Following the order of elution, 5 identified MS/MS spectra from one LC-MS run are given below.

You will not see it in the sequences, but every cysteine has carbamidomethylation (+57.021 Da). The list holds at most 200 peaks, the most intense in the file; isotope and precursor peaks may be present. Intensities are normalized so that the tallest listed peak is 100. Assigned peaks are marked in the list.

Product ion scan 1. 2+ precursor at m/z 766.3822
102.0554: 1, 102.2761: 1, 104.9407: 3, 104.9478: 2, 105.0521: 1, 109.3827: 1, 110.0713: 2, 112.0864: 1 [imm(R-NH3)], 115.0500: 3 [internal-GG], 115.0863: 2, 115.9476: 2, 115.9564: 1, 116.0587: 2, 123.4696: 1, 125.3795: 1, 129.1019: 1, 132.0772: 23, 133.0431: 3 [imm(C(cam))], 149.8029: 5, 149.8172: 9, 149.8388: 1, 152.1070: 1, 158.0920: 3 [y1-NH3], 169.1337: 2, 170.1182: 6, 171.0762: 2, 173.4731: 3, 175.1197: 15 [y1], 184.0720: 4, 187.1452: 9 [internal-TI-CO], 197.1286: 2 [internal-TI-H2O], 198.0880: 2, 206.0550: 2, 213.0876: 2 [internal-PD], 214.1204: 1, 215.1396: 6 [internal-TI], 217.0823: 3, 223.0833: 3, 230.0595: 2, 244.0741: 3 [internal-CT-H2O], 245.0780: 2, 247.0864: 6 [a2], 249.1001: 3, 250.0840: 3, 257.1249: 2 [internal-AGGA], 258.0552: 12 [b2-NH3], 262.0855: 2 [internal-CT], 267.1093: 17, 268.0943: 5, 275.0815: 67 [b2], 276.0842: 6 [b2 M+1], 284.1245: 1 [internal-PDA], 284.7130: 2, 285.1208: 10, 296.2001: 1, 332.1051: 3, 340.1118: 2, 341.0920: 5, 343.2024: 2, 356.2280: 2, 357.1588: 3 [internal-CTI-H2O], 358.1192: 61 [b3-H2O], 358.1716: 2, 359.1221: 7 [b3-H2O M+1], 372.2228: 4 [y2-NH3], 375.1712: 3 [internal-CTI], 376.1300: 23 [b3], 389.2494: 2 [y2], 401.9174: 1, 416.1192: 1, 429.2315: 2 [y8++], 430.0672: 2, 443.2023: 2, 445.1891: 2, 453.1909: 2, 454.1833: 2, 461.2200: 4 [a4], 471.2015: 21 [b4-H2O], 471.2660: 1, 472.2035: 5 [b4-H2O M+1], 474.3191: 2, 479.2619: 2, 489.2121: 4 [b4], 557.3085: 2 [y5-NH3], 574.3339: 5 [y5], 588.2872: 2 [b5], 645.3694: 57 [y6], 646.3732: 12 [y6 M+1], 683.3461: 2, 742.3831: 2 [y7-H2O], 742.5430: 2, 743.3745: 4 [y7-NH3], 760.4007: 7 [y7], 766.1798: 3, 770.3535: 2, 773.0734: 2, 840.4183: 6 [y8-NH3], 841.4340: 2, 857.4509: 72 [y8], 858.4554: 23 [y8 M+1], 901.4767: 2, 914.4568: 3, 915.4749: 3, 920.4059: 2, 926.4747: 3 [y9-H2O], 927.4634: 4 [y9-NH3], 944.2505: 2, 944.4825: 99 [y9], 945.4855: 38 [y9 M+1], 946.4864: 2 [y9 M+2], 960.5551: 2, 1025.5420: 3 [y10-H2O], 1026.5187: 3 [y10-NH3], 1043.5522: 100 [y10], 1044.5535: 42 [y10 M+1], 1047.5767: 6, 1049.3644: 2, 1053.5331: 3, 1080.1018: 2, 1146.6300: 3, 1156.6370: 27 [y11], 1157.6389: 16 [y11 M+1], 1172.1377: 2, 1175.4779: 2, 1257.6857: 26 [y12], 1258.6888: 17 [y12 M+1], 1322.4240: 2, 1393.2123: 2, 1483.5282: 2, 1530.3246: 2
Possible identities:
1. NCTIVSPDAGGAK[hydroxyisobutyryl]R, probability 90%
Cleavages seen: 10 of 13

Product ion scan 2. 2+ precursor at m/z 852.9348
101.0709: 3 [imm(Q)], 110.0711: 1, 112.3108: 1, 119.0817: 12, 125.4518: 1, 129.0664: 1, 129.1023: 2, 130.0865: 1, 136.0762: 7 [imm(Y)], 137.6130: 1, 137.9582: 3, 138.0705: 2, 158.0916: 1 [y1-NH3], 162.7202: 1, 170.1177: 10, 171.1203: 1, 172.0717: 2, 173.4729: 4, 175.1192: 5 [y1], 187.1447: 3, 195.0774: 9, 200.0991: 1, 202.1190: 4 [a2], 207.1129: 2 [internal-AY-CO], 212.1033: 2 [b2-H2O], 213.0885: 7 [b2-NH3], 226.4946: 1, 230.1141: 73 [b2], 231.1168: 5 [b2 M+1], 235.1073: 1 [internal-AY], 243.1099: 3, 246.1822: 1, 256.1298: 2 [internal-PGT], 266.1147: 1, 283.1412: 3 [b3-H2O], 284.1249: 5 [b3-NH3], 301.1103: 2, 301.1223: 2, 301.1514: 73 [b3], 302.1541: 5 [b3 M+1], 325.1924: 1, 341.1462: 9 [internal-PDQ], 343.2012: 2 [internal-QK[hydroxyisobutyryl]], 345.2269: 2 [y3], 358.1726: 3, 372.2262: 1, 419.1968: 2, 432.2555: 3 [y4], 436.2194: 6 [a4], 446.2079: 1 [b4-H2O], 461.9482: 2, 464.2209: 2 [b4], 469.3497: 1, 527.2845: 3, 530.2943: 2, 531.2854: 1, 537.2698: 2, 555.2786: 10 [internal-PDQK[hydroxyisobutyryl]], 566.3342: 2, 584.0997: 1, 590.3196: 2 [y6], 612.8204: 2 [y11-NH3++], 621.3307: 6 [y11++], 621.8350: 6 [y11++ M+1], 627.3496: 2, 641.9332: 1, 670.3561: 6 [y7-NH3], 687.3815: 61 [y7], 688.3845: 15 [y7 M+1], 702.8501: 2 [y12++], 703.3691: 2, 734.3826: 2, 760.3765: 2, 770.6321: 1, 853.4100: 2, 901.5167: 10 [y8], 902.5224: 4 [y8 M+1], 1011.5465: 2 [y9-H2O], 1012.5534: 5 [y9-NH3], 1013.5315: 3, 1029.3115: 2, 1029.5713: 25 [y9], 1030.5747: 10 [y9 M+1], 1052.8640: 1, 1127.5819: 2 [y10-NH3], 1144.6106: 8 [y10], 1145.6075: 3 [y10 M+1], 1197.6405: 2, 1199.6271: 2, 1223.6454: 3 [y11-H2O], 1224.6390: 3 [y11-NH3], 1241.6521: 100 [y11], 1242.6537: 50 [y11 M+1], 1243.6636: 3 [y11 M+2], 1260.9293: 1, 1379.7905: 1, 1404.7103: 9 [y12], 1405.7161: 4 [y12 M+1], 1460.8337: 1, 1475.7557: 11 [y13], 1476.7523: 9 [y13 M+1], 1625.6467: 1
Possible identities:
1. TQAYPDQK[hydroxyisobutyryl]PGTSGLR, probability 90%
Cleavages seen: 11 of 14

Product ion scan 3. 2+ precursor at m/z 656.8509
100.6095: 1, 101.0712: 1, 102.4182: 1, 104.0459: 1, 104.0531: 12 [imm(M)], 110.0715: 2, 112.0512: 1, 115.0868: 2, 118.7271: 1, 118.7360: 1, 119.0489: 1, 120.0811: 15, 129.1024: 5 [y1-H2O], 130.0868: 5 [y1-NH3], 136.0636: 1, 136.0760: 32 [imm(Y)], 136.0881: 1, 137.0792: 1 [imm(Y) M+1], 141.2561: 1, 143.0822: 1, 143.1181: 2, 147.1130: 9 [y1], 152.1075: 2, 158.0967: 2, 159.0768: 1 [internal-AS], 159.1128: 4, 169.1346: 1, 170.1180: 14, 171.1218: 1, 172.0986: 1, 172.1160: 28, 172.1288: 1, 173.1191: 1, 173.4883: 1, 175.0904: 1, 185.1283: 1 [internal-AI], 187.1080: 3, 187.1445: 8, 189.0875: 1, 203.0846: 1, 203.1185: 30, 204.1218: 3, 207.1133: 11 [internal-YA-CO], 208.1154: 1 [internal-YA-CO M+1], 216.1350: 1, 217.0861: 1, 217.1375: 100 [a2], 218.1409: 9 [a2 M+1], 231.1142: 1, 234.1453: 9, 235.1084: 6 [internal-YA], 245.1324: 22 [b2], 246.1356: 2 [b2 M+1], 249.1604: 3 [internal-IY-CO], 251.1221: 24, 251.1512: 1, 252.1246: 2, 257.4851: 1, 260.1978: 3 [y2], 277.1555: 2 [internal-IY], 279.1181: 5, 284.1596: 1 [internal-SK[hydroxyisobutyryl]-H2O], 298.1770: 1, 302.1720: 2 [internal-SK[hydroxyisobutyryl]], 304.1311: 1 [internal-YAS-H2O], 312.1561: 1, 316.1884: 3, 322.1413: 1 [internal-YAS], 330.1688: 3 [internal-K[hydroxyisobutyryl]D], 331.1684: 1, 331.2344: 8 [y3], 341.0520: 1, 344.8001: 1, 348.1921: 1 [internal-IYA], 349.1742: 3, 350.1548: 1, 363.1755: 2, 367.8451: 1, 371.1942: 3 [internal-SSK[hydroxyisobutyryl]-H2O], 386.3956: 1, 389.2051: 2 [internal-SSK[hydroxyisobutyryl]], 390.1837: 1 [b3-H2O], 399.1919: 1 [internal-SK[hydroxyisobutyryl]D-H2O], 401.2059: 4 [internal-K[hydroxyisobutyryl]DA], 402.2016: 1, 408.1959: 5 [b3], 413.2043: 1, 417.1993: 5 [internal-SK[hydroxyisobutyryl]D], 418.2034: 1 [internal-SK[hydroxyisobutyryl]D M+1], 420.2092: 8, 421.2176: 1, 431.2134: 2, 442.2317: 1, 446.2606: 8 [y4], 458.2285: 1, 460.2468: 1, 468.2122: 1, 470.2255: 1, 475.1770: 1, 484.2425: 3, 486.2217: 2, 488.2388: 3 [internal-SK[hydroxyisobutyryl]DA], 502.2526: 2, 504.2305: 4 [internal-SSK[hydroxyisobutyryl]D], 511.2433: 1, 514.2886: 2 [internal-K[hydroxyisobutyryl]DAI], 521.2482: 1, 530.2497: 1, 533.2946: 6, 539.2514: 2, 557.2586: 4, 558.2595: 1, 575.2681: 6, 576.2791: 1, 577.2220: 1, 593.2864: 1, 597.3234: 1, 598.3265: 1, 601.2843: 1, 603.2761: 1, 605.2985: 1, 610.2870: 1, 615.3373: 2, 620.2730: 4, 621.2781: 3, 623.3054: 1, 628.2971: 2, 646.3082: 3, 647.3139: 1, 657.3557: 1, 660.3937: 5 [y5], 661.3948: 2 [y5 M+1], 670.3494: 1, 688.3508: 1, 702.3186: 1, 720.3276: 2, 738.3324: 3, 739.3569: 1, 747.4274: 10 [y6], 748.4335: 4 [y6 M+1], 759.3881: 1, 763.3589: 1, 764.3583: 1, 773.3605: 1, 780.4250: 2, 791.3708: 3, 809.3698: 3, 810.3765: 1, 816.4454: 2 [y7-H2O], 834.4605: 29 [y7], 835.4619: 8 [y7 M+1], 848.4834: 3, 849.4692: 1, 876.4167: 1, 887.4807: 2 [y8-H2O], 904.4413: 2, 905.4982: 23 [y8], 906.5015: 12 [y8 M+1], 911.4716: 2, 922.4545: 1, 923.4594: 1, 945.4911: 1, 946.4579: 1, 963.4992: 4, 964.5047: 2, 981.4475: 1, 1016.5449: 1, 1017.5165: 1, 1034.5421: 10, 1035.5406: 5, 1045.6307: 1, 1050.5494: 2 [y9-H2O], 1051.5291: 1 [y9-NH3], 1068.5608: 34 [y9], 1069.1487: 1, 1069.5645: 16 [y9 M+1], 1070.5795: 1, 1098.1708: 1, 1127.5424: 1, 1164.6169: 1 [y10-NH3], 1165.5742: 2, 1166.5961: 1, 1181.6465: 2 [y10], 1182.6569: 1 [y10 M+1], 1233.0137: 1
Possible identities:
1. MIYASSK[hydroxyisobutyryl]DAIK, probability 90%
Cleavages seen: 10 of 10

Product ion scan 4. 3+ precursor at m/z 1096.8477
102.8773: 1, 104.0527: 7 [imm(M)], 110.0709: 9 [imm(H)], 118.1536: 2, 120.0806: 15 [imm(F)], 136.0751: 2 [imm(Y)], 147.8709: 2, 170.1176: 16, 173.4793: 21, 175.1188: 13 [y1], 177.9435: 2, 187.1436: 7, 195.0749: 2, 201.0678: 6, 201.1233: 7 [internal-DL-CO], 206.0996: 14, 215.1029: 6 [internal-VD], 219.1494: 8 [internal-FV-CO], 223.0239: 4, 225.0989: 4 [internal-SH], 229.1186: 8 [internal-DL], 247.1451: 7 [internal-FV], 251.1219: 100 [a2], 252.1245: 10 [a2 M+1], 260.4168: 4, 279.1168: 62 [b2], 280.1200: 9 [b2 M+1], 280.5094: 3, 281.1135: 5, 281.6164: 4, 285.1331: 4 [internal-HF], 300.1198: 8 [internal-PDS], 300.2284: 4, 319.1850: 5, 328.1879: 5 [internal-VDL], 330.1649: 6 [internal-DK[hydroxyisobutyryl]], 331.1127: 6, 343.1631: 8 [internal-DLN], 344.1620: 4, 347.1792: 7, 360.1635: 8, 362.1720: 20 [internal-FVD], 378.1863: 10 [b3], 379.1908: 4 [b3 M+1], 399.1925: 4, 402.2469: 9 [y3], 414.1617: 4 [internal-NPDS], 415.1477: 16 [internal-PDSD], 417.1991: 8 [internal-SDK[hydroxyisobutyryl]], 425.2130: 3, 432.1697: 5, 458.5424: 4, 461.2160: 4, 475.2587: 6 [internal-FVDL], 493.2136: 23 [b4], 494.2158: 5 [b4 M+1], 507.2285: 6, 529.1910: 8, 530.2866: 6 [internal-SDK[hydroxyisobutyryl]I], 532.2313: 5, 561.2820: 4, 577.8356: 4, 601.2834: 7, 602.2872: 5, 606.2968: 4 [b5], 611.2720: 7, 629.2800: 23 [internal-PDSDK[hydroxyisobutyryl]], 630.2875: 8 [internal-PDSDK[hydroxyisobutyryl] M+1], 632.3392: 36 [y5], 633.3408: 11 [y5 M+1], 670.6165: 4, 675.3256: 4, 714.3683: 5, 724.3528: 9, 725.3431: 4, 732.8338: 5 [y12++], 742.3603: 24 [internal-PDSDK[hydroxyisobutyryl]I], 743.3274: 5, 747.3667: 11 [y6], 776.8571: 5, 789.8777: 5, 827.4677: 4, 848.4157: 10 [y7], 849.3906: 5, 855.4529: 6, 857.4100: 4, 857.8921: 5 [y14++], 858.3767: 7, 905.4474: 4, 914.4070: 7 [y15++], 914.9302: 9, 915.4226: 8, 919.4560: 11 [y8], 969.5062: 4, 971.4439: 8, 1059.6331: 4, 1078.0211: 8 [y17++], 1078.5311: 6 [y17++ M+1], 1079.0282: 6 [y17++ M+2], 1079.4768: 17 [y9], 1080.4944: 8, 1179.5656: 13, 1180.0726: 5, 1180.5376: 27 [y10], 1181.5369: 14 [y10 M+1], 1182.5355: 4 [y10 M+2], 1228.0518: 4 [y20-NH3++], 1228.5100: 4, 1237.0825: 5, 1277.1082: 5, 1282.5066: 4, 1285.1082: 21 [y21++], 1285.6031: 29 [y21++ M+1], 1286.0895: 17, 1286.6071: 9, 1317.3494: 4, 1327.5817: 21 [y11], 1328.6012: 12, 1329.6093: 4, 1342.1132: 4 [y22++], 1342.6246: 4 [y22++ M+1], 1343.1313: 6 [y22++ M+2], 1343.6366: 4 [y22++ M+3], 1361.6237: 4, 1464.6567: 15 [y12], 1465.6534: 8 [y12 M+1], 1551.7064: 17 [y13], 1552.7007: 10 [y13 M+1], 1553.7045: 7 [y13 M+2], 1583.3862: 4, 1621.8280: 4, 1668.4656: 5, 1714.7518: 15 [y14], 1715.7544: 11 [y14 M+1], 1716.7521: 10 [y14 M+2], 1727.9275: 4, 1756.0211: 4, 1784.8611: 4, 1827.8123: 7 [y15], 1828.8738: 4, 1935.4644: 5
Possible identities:
1. MFVDLNPDSDK[hydroxyisobutyryl]IIYSHFTCATDTENIR, probability 90%
Cleavages seen: 19 of 26

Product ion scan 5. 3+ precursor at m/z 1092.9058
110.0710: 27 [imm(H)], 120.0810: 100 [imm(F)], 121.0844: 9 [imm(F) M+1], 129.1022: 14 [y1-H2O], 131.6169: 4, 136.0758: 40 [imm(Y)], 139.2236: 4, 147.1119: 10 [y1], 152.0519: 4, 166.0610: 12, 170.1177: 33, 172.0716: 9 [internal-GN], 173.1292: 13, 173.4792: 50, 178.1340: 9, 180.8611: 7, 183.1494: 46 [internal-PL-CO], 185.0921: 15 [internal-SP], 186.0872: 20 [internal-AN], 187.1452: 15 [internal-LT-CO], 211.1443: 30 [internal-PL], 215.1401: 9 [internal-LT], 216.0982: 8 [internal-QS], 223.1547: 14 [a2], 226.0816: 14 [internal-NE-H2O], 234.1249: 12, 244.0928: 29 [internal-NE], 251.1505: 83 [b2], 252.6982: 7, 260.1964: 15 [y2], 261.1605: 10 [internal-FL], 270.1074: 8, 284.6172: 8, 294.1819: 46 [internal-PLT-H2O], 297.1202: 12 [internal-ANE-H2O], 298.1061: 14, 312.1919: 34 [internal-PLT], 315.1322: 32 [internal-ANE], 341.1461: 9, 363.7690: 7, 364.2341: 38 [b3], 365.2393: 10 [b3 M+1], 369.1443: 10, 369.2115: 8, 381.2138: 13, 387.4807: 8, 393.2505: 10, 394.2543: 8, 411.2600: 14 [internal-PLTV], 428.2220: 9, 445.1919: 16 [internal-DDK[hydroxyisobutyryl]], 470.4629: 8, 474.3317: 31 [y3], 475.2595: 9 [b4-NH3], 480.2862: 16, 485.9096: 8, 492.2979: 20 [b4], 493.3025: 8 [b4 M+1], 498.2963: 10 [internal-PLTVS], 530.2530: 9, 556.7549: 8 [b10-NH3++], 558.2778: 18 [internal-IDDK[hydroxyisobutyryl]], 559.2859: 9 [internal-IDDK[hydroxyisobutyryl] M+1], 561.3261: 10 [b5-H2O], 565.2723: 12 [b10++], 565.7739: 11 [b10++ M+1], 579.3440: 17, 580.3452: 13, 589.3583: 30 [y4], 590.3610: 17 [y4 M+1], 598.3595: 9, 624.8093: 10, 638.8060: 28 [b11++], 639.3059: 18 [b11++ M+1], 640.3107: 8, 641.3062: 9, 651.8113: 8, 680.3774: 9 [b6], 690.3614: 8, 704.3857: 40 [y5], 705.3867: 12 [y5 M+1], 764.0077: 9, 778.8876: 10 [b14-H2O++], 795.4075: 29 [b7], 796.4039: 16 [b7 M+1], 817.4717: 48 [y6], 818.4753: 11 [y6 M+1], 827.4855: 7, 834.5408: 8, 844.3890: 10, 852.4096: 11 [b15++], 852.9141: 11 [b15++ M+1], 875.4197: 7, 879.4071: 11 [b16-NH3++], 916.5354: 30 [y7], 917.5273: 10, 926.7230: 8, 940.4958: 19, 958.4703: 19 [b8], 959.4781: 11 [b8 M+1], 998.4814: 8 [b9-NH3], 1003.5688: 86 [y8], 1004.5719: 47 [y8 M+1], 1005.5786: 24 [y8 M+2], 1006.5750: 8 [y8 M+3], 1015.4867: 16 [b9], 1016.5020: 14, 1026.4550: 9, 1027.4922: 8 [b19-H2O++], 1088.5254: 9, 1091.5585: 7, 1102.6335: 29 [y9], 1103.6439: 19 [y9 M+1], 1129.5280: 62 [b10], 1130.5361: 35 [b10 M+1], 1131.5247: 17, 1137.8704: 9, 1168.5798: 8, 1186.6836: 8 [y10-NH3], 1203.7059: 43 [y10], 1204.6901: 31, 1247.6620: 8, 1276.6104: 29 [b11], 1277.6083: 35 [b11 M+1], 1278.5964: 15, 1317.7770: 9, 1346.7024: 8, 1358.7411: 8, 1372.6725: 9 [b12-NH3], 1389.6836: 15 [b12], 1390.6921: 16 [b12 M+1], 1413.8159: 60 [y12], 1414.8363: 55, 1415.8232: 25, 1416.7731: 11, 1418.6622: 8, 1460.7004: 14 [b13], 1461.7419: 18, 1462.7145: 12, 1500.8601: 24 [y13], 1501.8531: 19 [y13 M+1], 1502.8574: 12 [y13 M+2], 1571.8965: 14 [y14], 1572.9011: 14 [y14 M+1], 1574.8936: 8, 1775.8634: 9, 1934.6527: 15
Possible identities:
1. LHLQSTDYGNFLANEASPLTVSVIDDK[hydroxyisobutyryl]LK selected as M+2, probability 90%
Cleavages seen: 24 of 28

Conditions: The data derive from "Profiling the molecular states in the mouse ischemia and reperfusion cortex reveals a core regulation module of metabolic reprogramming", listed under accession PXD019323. The origin of the sample is Mus musculus. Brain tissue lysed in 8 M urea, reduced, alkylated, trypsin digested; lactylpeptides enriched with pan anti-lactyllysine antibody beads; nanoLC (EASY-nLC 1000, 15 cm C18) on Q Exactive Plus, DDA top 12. Enzymatic digestion was performed using trypsin. Instrument = Q Exactive Plus; fragmentation = HCD.